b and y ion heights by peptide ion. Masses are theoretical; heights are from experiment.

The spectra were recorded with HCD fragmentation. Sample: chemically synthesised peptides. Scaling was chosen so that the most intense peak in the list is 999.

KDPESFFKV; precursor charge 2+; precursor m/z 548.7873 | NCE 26
118.086 / 30 y1; 244.129 / 350 b2; 246.181 / 160 y2; 393.250 / 60 y3; 427.226 / 180 y7 2+;
470.225 / 50 b4; 484.740 / 20 y8 2+; 490.248 / 40 b8 2+; 557.257 / 30 b5; 627.350 / 80 y5;
704.325 / 140 b6; 756.393 / 30 y6; 851.393 / 539 b7; 853.445 / 999 y7; 968.472 / 300 y8;
979.488 / 70 b8

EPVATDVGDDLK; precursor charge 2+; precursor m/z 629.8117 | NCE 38
147.113 / 519 y1; 227.103 / 160 b2; 260.197 / 999 y2; 326.171 / 30 b3; 375.224 / 509 y3;
397.208 / 40 b4; 490.251 / 200 y4; 547.272 / 949 y5; 565.290 / 30 y11 2+; 646.341 / 789 y6;
761.368 / 549 y7; 862.415 / 609 y8; 933.452 / 599 y9; 1032.521 / 170 y10

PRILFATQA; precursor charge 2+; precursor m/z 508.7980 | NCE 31
218.114 / 250 y2; 254.161 / 110 b2; 314.202 / 80 b5 2+; 319.161 / 100 y3; 349.721 / 130 b6 2+;
367.245 / 20 b3; 400.245 / 180 b7 2+; 464.274 / 40 b8 2+; 480.329 / 310 b4; 627.398 / 460 b5;
698.435 / 999 b6; 799.482 / 490 b7; 927.541 / 40 b8